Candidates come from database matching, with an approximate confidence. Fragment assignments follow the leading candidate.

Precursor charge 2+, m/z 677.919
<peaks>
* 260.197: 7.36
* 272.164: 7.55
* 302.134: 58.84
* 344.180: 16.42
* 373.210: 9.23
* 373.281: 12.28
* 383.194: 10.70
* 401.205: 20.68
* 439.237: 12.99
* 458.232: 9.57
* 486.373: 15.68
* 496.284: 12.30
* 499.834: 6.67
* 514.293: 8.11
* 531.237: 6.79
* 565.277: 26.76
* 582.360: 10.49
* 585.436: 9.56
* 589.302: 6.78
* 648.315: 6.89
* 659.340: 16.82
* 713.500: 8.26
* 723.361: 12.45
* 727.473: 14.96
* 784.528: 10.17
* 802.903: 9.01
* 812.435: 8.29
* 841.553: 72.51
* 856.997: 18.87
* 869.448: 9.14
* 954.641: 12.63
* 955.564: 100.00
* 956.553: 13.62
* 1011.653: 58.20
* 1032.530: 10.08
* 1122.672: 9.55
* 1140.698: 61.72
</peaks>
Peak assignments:
ion	m/z
y2	260.197
y3	373.281
y4	486.373
y5	585.436
y6	713.500
y7	784.528
y8	841.553
y9	954.641
y10	1011.653
y11	1140.698
b3	344.180
b4	401.205
b5	514.293
y11-H2O	1122.672
b4-H2O	383.194
b5-H2O	496.284
a4	373.210
Likeliest peptide: TLEGLGAQVLLLK
Estimated confidence: 99%
Modifications: none | Elemental formula: C62H111N15O18 | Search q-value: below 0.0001 | From protein: Polyketide/non-ribosomal peptide synthetase (MXAN_2798, Q1D8K8) | Species: Myxococcus xanthus | Order taken from the database: T1-L2, L12-K13

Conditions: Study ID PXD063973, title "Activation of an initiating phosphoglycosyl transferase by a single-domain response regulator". The specimen is from Myxococcus xanthus DK 1622. Cells grown exponentially in 1% CTT broth; whole-cell SLS lysis, trypsin digest and DIA, or biotin labelling, streptavidin pull-down and on-bead digest with DDA; nanoLC C18, Orbitrap Exploris 480, HCD. Conditions of this sample: strain: DK1622 background; material: cells. Proteolysis was carried out with trypsin. Acquisition details: instrument Orbitrap Exploris 480, fragmentation HCD.